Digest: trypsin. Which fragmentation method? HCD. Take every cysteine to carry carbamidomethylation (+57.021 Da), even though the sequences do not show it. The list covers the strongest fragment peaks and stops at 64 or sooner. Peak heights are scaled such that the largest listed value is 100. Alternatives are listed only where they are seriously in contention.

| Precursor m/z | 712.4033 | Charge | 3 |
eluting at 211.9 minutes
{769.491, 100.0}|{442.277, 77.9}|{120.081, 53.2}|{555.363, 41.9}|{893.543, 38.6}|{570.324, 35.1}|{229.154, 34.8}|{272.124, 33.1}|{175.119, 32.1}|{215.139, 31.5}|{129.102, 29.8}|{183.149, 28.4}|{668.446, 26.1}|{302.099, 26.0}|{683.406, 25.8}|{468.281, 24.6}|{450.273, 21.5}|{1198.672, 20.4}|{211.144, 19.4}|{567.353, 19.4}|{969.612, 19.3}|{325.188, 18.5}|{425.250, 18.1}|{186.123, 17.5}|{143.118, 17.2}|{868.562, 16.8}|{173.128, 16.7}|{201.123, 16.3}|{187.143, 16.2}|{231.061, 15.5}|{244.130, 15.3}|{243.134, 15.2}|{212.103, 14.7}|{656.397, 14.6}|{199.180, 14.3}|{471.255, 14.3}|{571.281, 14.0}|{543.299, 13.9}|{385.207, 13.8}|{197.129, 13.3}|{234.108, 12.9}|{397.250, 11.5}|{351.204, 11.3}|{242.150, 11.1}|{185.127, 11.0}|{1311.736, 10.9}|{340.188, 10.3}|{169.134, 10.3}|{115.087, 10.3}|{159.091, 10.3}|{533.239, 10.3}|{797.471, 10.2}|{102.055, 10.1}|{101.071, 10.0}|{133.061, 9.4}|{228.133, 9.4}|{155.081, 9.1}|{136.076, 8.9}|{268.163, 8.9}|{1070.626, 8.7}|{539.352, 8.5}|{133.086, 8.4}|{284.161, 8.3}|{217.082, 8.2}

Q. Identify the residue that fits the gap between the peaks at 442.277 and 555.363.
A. The residue mass of leucine or isoleucine (L/I) is 113.084, which matches the gap of 113.086.

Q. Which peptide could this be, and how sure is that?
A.
  N(+0.98)GVLWAQGPLETVTLLPVAR | 0.99

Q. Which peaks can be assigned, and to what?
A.
ion	m/z
y7	769.491
y4	442.277
y5	555.363
b3	272.124
y1	175.119
y6	668.446
y13 2+	683.406
y9	969.612
y4-NH3	425.250
y8	868.562
a3	244.130
b5	571.281
b4	385.207
int(PLE)	340.188
W immonium	159.091
E immonium	102.055
Q immonium	101.071
int(GPL)	268.163

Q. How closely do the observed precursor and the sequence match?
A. We calculate m/z 712.4002, so the error is +4.4 ppm.